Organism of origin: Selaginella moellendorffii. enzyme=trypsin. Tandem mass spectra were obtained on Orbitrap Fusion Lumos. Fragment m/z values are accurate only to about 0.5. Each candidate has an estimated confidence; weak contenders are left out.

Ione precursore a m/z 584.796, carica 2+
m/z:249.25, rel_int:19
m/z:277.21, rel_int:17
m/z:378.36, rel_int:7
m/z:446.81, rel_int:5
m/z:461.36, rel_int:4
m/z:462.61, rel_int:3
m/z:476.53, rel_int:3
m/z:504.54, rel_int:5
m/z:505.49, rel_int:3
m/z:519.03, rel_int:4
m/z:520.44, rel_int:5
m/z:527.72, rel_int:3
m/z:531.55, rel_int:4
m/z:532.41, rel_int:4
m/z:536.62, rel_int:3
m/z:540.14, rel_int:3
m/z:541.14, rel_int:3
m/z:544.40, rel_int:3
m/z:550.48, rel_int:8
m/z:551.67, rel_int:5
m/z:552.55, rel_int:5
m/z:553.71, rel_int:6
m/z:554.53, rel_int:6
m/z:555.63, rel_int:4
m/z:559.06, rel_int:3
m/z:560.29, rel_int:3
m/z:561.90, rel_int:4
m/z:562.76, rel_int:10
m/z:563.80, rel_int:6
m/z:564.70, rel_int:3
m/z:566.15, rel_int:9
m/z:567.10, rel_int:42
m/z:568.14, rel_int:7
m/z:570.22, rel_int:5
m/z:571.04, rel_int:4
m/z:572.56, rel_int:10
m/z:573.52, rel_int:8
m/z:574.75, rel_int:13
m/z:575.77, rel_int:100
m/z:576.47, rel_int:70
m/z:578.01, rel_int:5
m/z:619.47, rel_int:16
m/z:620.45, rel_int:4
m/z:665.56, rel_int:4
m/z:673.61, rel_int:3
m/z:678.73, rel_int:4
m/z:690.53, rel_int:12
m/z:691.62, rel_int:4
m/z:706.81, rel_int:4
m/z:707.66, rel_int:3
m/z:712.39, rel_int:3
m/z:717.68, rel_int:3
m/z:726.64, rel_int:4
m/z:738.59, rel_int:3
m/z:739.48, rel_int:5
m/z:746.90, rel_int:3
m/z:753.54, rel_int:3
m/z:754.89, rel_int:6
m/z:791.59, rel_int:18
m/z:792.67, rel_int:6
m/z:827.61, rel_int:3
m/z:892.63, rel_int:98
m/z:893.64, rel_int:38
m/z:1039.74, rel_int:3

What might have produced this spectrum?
{"YITTADGNSVK": "near certain, 99%"}

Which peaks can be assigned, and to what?
504.54  y5+
619.47  y6+
690.53  y7+
791.59  y8+
892.63  y9+
277.21  b2+
378.36  b3+
550.48  b5+
665.56  b6+
461.36  b4-H2O+
532.41  b5-H2O+
249.25  a2+
575.77  precursor-H2O++
620.45  y6+ M+1
691.62  y7+ M+1
792.67  y8+ M+1
893.64  y9+ M+1

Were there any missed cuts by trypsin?
No missed cleavages.